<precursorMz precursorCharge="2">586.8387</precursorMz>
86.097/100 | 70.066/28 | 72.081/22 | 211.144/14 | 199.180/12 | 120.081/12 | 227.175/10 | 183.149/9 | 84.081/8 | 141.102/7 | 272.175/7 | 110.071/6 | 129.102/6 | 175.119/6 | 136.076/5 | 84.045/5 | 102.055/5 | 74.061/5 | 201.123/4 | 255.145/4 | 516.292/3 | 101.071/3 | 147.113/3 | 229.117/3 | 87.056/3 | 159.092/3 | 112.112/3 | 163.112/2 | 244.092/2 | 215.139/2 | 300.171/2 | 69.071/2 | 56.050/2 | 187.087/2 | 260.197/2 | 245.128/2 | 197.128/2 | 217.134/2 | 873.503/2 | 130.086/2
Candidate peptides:
* LWNEVLASLK (confidence 0.90)
PTMs: none | Theoretical neutral mass: 1171.6601 Da | Source protein: E3 ubiquitin-protein ligase UHRF1 (UHRF1, Q96T88) | Location: 693-702
Interpreted peaks: 147.113 [y1], 260.197 [y2], 873.503 [y8], 300.171 [b2], 129.102 [y1-H2O], 130.086 [y1-NH3], 272.175 [a2], 201.123 [internal SL], 229.117 [internal EV], 244.092 [internal NE], 72.081 [immonium V], 84.045 [immonium E-H2O], 84.081 [immonium K-NH3], 86.097 [immonium L/I], 87.056 [immonium N], 102.055 [immonium E], 159.092 [immonium W]

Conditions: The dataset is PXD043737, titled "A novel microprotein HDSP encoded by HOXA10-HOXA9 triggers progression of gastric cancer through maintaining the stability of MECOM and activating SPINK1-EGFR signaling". Species: Homo sapiens. Digest: trypsin. Setup: Q Exactive HF, HCD.